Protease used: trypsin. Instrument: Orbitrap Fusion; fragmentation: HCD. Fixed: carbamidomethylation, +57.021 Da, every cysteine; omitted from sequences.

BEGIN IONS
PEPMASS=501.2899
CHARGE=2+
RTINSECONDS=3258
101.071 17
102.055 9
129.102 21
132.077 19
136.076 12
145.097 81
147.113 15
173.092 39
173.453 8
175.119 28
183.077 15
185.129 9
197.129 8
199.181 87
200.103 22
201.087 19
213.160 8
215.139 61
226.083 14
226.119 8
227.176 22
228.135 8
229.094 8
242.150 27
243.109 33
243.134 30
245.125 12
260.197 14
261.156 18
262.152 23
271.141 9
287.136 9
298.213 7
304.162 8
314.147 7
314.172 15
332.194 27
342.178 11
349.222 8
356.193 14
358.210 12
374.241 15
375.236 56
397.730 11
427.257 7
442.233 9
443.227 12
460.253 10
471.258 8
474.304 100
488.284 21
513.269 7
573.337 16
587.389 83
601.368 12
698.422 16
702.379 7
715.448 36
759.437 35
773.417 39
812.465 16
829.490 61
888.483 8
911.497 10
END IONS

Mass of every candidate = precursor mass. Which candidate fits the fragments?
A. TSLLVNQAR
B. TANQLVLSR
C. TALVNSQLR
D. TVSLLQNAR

B
For the b and y ions, the match counts are 1 for A, 9 for B, 3 for C and 1 for D.

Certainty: confident
Ions assigned: y1 at 175.119, y2 at 262.152, y3 at 375.236, y4 at 474.304, y5 at 587.389, y6 at 715.448, y7 at 829.490, b2 at 173.092, b3 at 287.136, y2-NH3 at 245.125, y3-NH3 at 358.210, y6-NH3 at 698.422, y6-H2O++ at 349.222, y7-NH3 at 812.465, a2 at 145.097, LV internal at 213.160, QL internal at 242.150, NQ internal at 243.109, ANQ internal at 314.147, NQL internal at 356.193, immonium Q at 101.071
Likely also present: IIAELQANK, charge 2, m/z 500.30; its peaks: y1 at 147.113, b2 at 227.176, y2 at 261.156, b3 at 298.213, y3 at 332.194, b4 at 427.257, y4 at 460.253, y5 at 573.337, y6 at 702.379, y7 at 773.417